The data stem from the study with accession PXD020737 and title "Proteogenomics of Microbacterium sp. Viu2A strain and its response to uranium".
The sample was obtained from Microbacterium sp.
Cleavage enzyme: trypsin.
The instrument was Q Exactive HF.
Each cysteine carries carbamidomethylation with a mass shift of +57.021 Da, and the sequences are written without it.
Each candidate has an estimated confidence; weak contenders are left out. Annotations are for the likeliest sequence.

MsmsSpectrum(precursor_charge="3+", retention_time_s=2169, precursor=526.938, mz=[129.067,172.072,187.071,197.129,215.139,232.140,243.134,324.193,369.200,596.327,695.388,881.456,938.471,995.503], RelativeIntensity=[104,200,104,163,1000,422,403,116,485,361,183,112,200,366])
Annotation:
* 232.140 = y2 +GR
* 369.200 = y3 +H
* 596.327 = y5 +NI
* 172.072 = GGG internal
Best candidate: DIVGNAGGGELNIHGR
P(correct): 0.60
Other candidates: none found
Neutral mass: 1577.792 Da